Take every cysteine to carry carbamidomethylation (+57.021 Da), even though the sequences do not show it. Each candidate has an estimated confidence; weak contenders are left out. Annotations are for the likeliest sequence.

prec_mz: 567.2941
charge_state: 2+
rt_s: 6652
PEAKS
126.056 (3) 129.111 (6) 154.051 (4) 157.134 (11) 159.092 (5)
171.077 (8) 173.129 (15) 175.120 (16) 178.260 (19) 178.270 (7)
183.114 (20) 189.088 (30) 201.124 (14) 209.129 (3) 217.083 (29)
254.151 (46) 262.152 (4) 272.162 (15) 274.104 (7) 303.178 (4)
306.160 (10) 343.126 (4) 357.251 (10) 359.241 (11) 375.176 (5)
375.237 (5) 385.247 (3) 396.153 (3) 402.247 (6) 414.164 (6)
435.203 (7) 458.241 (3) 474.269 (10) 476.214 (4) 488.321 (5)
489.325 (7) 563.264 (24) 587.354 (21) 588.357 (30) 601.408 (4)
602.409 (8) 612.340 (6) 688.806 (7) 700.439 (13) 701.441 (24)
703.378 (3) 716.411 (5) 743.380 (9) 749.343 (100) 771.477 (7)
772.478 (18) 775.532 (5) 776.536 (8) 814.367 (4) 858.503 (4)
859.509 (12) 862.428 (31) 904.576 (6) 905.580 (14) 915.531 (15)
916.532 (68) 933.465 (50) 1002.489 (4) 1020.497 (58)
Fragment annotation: immonium W 159.092, a2 173.129, y1 175.120, b2-H2O 183.114, b2 201.124, b3-H2O 254.151, b3 272.162, y2 306.160, a4 357.251, y5(2+) 375.176, b4 385.247, y3 435.203, int(SAIW) 458.241, y4 563.264, y5 749.343, y6 862.428, y7 933.465, y8-H2O 1002.489, y8 1020.497
Peptide matches:
* ISAIWQEMR [firm]
Formula: C50H80N14O14S | Precursor mass error: +3.3 ppm | Explained intensity: 48% | Bonds covered: 8 of 8 | Species: Rhizobium etli | Measured neutral mass: 1132.574 Da | Residues the ladder does not order: none
Further peaks fit a co-eluting peptide: SEGSAILDAIR, charge 2, m/z 566.31; its peaks: b2 217.083, b3 274.104, y3 359.241, y4 474.269, y5 587.354, y6 700.439, y7 771.477, y8 858.503, y9 915.531

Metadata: The biological source of the sample is Rhizobium etli CFN 42. Recorded for this sample: strain: CFN42; material: bacteroids from root nodules; setting: symbiosis with Phaseolus vulgaris; time: 18 days post-inoculation. Protease used: trypsin. Instrument and fragmentation method: LTQ, HCD.